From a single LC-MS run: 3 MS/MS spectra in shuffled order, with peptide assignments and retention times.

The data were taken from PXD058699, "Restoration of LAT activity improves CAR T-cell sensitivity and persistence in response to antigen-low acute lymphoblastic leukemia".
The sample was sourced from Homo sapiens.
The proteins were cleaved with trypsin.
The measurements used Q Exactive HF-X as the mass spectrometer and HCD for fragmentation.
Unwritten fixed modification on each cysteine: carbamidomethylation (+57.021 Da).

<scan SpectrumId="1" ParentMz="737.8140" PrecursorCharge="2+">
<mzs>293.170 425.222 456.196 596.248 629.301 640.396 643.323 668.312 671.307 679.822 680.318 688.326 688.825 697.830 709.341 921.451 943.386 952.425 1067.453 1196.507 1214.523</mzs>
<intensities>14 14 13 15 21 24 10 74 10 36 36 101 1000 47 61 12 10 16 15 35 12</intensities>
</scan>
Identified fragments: 688.825 [parent-H3PO4^2+], 668.312 [b5], 709.341 [y6-H3PO4], 1196.507 [b10-H3PO4], 952.425 [y8-H3PO4], 596.248 [y5-H3PO4], 1067.453 [y9-H3PO4], 425.222 [b3], 293.170 [b2-NH3], 456.196 [y3], 921.451 [b8-H3PO4]
Putative IDs:
#1 FR(+6)DQDLAS(ph)CDR(+6), probability 99%
Eluted at 30.0 min

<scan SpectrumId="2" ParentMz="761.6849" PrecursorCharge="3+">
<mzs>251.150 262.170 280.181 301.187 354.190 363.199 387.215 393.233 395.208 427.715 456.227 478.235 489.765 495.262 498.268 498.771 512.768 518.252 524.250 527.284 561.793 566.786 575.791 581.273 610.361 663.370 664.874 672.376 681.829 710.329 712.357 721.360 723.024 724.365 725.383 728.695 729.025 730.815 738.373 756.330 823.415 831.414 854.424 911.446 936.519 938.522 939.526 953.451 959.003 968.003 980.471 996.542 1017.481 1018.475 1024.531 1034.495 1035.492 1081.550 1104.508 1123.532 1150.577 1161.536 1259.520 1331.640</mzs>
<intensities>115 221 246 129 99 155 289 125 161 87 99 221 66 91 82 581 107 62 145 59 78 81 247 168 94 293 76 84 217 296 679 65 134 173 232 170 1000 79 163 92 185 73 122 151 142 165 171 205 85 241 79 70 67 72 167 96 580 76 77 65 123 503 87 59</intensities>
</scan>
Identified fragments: 729.025 [parent-H3PO4^3+], 1035.492 [y8], 1161.536 [y10-H3PO4], 710.329 [y5], 575.791 [b11-H3PO4^2+], 280.181 [y2], 725.383 [b6], 262.170 [y2-H2O], 478.235 [b4], 681.829 [b13-H3PO4^2+], 953.451 [b17-H3PO4^2+], 823.415 [y6], 581.273 [y10-H3PO4^2+], 1024.531 [b9], 738.373 [b14-H3PO4^2+], 395.208 [y3], 363.199 [b6^2+], 911.446 [b8], 524.250 [y4], 1150.577 [b11-H3PO4], 854.424 [b7], 512.768 [b9^2+], 456.227 [b8^2+], 354.190 [b6-H2O^2+], 610.361 [b5], 1259.520 [y10], 427.715 [b7^2+], 730.815 [b13^2+], 1104.508 [y9-H3PO4], 1081.550 [b10], 831.414 [b15-H3PO4^2+], 1018.475 [y8-NH3], 996.542 [a9], 1017.481 [y8-H2O], 518.252 [y8^2+], 1331.640 [y12-H3PO4]
Putative IDs:
#1 R(+6)AEDK(+4)DEGIGS(ph)PDIWEDEK(+4), probability 99%
Eluted at 62.2 min

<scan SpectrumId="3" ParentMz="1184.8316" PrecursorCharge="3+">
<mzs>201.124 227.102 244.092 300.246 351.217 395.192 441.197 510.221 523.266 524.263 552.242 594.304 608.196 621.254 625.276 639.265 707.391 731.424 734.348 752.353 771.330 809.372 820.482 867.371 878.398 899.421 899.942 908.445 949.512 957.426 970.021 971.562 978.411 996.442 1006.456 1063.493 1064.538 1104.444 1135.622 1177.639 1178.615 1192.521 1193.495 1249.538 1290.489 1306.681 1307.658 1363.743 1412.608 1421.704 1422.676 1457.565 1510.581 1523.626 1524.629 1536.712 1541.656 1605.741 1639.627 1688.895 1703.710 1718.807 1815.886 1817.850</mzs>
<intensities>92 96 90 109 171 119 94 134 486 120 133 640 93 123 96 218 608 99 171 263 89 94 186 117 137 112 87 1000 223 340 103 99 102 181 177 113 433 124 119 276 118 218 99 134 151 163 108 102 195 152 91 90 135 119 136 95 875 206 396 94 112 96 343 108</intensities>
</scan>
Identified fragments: 908.445 [y17-H3PO4^2+], 1541.656 [b16-H3PO4], 594.304 [y6], 707.391 [y7], 523.266 [y5], 1064.538 [y10], 1639.627 [b16], 1815.886 [y17-H3PO4], 957.426 [y17^2+], 1177.639 [y11], 752.353 [b7], 949.512 [y9], 639.265 [b6], 1192.521 [b13-H3PO4], 1605.741 [y15-H3PO4], 1412.608 [b15-H3PO4], 820.482 [y8], 1006.456 [b11-H3PO4], 351.217 [y3], 734.348 [b7-H2O], 1306.681 [y12], 1421.704 [y13], 1290.489 [b13], 878.398 [b9-H3PO4], 1510.581 [b15], 1249.538 [b14-H3PO4], 552.242 [b5], 1104.444 [b11], 621.254 [b6-H2O], 524.263 [y10-NH3^2+], 1063.493 [b12-H3PO4], 1703.710 [y15], 227.102 [int(EP)], 1718.807 [y16-H3PO4], 625.276 [b14-H3PO4^2+], 1536.712 [y14], 809.372 [b8], 608.196 [int(PIS(ph)DD)], 201.124 [a2], 244.092 [int(GEG)], 771.330 [b16-H3PO4^2+]
Putative IDs:
#1 LDDAHSLGS(ph)GAGEGYEPIS(ph)DDELDEILAGDAEK(+4), probability 99%
Eluted at 119.4 min